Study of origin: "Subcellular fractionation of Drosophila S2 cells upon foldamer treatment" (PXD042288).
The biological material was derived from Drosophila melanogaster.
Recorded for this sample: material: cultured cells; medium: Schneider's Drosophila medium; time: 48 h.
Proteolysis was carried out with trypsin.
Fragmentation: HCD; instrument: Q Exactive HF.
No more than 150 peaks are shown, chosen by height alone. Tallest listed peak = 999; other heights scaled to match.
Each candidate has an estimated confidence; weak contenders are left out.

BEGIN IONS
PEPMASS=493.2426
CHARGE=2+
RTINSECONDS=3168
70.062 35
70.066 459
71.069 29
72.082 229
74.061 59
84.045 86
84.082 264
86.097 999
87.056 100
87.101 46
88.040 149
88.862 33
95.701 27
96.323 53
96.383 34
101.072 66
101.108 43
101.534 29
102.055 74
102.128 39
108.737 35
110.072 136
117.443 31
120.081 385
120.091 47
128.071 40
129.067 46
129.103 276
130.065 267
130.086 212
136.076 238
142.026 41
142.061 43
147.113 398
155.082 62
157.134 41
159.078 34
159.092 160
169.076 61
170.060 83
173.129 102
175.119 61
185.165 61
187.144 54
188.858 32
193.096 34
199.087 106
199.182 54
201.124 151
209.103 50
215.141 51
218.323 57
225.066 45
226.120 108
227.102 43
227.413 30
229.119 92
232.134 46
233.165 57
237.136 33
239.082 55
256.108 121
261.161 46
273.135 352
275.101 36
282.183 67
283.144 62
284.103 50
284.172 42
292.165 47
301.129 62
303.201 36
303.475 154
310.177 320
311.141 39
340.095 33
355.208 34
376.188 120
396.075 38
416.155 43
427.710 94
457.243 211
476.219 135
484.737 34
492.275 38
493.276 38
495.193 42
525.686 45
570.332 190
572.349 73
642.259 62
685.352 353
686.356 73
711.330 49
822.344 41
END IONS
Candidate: NWDIFYK
Chance of being right: 0.99
Other contenders: none
Chemical formula: C49H64N10O12
Calculated monoisotopic mass: 984.4705 Da
Intensity explained: 57%
Source protein: tRNA N(3)-methylcytidine methyltransferase (Dmel\CG34195, A1ZAY5)
Location: 48-54
Precursor neutral mass: 984.471 Da
Residues the ladder does not order: N1-W2
Peak identities:
84.082,K-17 immonium
86.097,L/I immonium
87.056,a(1)
87.101,L/I immonium iso1
88.040,D immonium
101.108,K immonium
120.081,F immonium
129.103,y(1)-18
130.086,y(1)-17
136.076,Y immonium
147.113,y(1)
159.092,W immonium
201.124,int. DI-28
229.119,int. DI
233.165,int. IF-28
261.161,int. IF
273.135,a(2)
283.144,int. FY-28
284.103,b(2)-17
292.165,y(2)-18
301.129,b(2)
310.177,y(2)
311.141,int. FY
376.188,int. DIF
416.155,b(3)
427.710,y(6)-17^2+
457.243,y(3)
484.737,precursor-17^2+
570.332,y(4)
685.352,y(5)
686.356,y(5) iso1
822.344,b(6)-17